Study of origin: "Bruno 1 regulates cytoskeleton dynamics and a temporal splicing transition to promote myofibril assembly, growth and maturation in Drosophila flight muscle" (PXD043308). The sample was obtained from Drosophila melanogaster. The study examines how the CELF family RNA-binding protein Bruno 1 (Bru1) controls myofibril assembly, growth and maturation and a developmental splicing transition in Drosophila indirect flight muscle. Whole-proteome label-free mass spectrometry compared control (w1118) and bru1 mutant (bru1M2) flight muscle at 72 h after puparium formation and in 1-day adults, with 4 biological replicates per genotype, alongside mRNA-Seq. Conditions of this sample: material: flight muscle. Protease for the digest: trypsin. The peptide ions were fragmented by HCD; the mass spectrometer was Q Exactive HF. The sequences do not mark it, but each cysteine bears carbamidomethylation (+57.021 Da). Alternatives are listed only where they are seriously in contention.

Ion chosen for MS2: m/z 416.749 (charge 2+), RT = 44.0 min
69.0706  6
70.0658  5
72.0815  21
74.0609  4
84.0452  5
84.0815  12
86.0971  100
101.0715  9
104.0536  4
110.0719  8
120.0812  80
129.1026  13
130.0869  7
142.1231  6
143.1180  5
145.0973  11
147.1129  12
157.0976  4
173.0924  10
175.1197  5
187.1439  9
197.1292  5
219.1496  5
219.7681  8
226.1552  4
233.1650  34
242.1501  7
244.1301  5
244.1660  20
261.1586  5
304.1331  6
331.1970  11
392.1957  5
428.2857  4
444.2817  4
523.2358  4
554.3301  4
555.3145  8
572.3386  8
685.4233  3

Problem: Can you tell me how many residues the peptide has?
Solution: Residues: 7.

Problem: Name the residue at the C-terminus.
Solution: K, lysine.

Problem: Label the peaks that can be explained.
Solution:
147.11,y1+ +K
244.17,y2+ +P
331.20,y3+ +S
444.28,y4+ +L
572.34,y5+ +Q
685.42,y6+ +L
261.16,b2+ +FL
129.10,y1-H2O+
130.09,y1-NH3+
226.16,y2-H2O+
554.33,y5-H2O+
555.31,y5-NH3+
233.17,a2+
242.15,internal LQ
70.07,Imm-P
84.05,Imm-Q-NH3
84.08,Imm-K-NH3
86.10,Imm-L/I
101.07,Imm-Q
120.08,Imm-F

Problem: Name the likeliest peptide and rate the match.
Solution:
* FLQLSPK	99%

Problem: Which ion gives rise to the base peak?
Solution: m/z 86.0971 is identified as Imm-L/I, representing the immonium ion of leucine or isoleucine.